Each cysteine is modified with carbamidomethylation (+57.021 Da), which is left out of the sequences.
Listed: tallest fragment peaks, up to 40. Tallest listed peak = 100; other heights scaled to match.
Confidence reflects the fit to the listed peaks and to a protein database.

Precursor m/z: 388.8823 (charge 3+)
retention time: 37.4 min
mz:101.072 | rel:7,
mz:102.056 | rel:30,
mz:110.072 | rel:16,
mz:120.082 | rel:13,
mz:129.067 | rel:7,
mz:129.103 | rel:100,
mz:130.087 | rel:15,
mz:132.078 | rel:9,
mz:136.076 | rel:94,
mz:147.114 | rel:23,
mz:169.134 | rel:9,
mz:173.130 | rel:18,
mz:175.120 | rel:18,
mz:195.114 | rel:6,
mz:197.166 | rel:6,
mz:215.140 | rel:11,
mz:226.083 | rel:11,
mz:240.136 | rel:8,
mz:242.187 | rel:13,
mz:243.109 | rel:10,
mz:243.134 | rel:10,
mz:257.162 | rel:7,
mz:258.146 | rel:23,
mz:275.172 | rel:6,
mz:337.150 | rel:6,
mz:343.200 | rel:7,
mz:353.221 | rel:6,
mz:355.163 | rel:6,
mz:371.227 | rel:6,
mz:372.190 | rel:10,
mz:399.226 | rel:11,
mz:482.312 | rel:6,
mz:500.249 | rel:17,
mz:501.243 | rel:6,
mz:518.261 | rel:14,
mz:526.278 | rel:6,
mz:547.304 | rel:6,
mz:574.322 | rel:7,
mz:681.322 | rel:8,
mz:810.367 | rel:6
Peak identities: 147.11: y1, 275.17: y2, 195.11: y3^2, 518.26: y4, 681.32: y5, 810.37: y6, 526.28: y8^2, 242.19: b2, 129.10: y1-H2O, 130.09: y1-NH3, 257.16: y2-H2O, 258.15: y2-NH3, 372.19: y3-NH3, 500.25: y4-H2O, 169.13: b3-H2O^2, 215.14: internal-LE-CO, 243.11: internal-NQ, 243.13: internal-LE, 101.07: imm(Q), 102.06: imm(E), 136.08: imm(Y)
Leading candidate: LKLEYENQK (confidence 99%)
Mods: none
Elemental formula: C52H85N13O17
Theoretical neutral mass: 1163.6186 Da
Error: +5.5 ppm
Backbone bonds with an ion: 8 of 8
Precursor neutral mass: 1163.625 Da
Order not shown by the fragments: none

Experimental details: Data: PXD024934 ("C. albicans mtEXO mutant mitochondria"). Organism(s): Candida albicans. Experimental condition: material: isolated mitochondria; extract: FASP trypsin digest. The enzyme used for digestion was trypsin. The mass spectrometer used was LTQ Orbitrap Elite, with HCD as the fragmentation method.